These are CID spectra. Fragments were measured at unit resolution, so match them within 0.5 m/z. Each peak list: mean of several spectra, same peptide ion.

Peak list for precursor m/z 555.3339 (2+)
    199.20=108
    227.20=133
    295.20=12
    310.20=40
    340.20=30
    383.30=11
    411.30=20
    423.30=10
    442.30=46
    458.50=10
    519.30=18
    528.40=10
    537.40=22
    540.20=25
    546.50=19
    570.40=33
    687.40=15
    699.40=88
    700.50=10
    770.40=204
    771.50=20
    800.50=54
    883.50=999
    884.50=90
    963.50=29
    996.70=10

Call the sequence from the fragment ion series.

From precursor m/z 555.3339 and charge 2+, the neutral mass comes to 1108.653 Da.

In the y series, reading runs from the C-terminus and begins at water plus a proton (19.018):
y2 310.20: +291.18 = a gap consistent with K/Q + Y
y3 423.30: +113.10 = L/I
y4 570.40: +147.10 = F
y5 699.40: +129.00 = E
y6 770.40: +71.00 = A
y7 883.50: +113.10 = L/I
Last y ion to whole peptide (MH+): 226.16 = a gap consistent with E + P, or L/I + L/I

b fragments, read from the N-terminus, starting with one proton (1.007):
b2 227.20: +226.19 = a gap consistent with E + P, or L/I + L/I
b3 340.20: +113.00 = L/I
b4 411.30: +71.10 = A
b5 540.20: +128.90 = E
b6 687.40: +147.20 = F
b7 800.50: +113.10 = L/I
b8 963.50: +163.00 = Y
(MH+ - H2O) less the final b ion: 128.15 = K/Q

Partial sequence: <gap 226.19>LAEFLY(K/Q). L = Leu or Ile.

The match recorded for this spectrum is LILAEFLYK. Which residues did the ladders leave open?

LI weighs 226.168, for the gap of 226.19.
Peptide mass: 1108.653 Da (calculated).

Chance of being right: 0.99
Peak assignments: y2 at 310.20 | y3 at 423.30 | y4 at 570.40 | y5 at 699.40 | y6 at 770.40 | y7 at 883.50 | y7++ at 442.30 | b2 at 227.20 | b3 at 340.20 | b4 at 411.30 | b5 at 540.20 | b6 at 687.40 | b7 at 800.50 | b8 at 963.50 | a2 at 199.20 | y5 13C at 700.50 | y6 13C at 771.50 | y7 13C at 884.50